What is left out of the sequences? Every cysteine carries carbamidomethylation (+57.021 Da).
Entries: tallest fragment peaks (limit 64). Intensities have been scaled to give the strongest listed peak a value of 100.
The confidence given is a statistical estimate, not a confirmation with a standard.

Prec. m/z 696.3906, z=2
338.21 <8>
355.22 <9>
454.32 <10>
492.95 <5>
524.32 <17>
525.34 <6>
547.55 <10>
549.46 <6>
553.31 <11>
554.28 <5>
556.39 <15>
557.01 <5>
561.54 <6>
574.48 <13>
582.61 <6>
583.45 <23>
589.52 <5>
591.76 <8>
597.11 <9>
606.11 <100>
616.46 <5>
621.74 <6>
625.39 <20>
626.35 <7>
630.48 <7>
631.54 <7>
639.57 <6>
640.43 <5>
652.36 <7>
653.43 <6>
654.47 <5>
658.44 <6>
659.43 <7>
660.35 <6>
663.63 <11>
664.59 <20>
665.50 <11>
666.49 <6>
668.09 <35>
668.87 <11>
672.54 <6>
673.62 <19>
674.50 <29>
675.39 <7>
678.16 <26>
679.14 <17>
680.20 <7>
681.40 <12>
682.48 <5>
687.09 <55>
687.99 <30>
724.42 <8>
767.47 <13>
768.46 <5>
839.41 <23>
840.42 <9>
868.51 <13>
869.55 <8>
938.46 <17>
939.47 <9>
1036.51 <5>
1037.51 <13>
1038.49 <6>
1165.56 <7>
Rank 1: LIQVVDVTWRY - secure, 99%
PTMs: none; Elemental formula: C66H102N16O17; Calculated mass: 1390.7609 Da; Error: +4.1 ppm; Cleavages seen: 8 of 10; Observed mass: 1390.767 Da; Peptide ends: one end was not made by the enzyme; Residues the ladder does not order: W9-R10
Assignments: b3 at 355.22, b4 at 454.32, y3 at 524.32, b5 at 553.31, b5 isotope at 554.28, y9-H2O^2 at 574.48, y9^2 at 583.45, b10^2 at 606.11, y4 at 625.39, y4 isotope at 626.35, p-H2O^2 at 687.09, y5 at 724.42, b7 at 767.47, b7 isotope at 768.46, y6 at 839.41, y6 isotope at 840.42, b8 at 868.51, b8 isotope at 869.55, y7 at 938.46, y7 isotope at 939.47, b9-H2O at 1036.51, y8 at 1037.51, y8 isotope at 1038.49, y9 at 1165.56

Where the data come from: Sample conditions: run type: standard; material: synthetic tryptic peptide pool. The instrument in this experiment was Orbitrap Fusion ETD; ions were fragmented by CID. The fragment scans are low resolution (about ±0.5 m/z). The peptides are synthetic standards.